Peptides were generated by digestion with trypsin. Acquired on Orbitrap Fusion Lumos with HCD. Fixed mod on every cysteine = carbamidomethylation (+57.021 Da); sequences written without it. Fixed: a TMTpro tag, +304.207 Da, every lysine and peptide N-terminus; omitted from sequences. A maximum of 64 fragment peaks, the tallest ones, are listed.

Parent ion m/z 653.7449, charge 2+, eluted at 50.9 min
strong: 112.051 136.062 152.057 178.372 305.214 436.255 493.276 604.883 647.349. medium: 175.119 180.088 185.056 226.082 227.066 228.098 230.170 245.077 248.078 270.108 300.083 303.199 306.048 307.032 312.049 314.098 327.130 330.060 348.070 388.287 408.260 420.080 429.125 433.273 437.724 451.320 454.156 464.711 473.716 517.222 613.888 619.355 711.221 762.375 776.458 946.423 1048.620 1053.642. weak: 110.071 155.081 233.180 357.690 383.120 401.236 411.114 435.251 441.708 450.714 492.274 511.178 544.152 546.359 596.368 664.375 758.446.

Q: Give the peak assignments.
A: 436.255 is b1, 493.276 is b2, 647.349 is b4, 762.375 is b5, 245.077 is y2-H2O, 946.423 is b7-H3PO4, 408.260 is a1, 619.355 is a4, 270.108 is internal-PGD, 327.130 is internal-GPGD, 305.214 is tag ion

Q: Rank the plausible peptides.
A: MGPGDS[+79.9663]DED - 99%

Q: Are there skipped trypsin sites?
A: No, none.

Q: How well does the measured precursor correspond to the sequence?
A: Calc. m/z 653.7451, error -0.3 ppm.

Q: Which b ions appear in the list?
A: b1, b2, b4 and b5.

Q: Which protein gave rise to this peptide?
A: G-patch domain and KOW motifs-containing protein (Gpkow, Q56A08), residues 480 to 488.